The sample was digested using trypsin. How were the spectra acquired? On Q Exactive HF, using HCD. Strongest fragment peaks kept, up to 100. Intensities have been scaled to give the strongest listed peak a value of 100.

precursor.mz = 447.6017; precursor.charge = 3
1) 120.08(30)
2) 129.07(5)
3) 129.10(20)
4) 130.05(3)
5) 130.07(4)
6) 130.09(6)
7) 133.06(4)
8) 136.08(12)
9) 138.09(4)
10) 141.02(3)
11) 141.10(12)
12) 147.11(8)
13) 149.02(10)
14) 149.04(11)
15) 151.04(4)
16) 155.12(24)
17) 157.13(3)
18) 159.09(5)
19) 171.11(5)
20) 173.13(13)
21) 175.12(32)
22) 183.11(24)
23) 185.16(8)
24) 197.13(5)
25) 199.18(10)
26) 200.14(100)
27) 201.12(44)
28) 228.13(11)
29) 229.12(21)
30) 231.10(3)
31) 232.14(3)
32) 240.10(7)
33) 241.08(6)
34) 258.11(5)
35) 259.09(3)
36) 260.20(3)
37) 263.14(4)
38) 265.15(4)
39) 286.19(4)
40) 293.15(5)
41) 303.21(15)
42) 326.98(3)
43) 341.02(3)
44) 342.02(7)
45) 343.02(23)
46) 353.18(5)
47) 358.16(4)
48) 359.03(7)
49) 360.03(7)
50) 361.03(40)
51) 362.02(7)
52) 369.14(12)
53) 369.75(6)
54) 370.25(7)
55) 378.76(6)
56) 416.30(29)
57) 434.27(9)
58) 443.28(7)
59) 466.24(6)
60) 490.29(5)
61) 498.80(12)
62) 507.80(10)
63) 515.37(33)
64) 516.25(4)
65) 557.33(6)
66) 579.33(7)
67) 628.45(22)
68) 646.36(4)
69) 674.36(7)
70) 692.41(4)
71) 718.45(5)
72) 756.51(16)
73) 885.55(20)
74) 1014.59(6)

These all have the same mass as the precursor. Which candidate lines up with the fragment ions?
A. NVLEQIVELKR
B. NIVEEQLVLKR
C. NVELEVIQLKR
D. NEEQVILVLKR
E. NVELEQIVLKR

The answer is B.

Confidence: high, 99%
Assignments: 175.12 = y1 +R, 303.21 = y2 +K, 416.30 = y3 +L, 515.37 = y4 +V, 628.45 = y5 +L, 756.51 = y6 +Q, 378.76 = y6²⁺, 885.55 = y7 +E, 443.28 = y7²⁺, 1014.59 = y8 +E, 507.80 = y8²⁺, 557.33 = y9²⁺ +V, 228.13 = b2 +NI, 286.19 = y2-NH3, 370.25 = y6-NH3²⁺, 434.27 = y7-H2O²⁺, 498.80 = y8-H2O²⁺, 200.14 = a2, 201.12 = internal-VE-CO, 229.12 = internal-VE, 231.10 = internal-EE-CO, 240.10 = internal-EQ-H2O, 241.08 = internal-EE-H2O, 258.11 = internal-EQ, 259.09 = internal-EE, 358.16 = internal-VEE